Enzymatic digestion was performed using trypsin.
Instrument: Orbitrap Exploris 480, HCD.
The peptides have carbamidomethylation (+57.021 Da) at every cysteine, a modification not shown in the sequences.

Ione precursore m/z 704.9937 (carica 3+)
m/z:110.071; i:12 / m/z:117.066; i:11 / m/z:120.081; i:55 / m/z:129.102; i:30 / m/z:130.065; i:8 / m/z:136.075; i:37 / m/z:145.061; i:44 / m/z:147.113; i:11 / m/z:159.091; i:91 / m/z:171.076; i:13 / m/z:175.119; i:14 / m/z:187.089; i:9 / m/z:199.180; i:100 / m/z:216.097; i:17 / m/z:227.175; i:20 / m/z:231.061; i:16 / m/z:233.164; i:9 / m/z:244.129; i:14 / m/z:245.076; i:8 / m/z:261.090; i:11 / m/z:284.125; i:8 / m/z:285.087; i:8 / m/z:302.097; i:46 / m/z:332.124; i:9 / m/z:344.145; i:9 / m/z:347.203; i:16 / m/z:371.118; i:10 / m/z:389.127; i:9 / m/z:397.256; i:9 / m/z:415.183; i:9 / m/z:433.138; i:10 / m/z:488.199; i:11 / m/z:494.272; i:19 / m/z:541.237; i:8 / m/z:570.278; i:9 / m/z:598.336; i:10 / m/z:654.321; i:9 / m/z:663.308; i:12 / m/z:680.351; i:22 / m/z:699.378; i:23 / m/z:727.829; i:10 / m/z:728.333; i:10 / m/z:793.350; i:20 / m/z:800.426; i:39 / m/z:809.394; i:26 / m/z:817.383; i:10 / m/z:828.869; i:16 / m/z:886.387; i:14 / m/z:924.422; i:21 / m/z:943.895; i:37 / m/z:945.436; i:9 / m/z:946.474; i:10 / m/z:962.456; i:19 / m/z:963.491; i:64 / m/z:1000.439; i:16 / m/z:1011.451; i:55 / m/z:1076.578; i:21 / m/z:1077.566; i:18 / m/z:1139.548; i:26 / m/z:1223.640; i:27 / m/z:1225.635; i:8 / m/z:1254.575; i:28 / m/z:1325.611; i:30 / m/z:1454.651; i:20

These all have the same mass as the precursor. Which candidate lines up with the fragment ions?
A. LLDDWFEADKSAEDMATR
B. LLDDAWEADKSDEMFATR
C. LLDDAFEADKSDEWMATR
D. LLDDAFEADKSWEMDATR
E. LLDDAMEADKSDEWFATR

E, peptide LLDDAMEADKSDEWFATR. Matched b and y ions per candidate: 8 for A, 9 for B, 8 for C, 8 for D and 20 for E.

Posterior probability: 0.90
Peak annotations: {"199.180": "a2", "159.091": "imm(W)", "120.081": "imm(F)", "1011.451": "y8", "302.097": "int. DDA", "943.895": "y16(2+)", "1325.611": "y11", "1254.575": "y10", "1139.548": "y9", "809.394": "y6", "680.351": "y5", "924.422": "y7", "793.350": "y13(2+)", "227.175": "b2", "1454.651": "y12", "494.272": "y4", "1000.439": "y17(2+)", "828.869": "y14(2+)", "347.203": "y3", "231.061": "int. DD", "244.129": "int. DK", "886.387": "y15(2+)", "175.119": "y1", "663.308": "y11(2+)", "261.090": "int. ME", "728.333": "y12(2+) M+1", "727.829": "y12(2+)", "433.138": "int. DDAM", "570.278": "y9(2+)", "344.145": "int. LDD", "415.183": "int. LDDA", "245.076": "int. DE"}
Likely interfering peptide: SGAWDESGVFIYTTSNHIK (3+), giving b2 145.061, y1 147.113, b3 216.097, y3 397.256, y6 699.378, y7 800.426, y8 963.491, y9 1076.578, y10 1223.640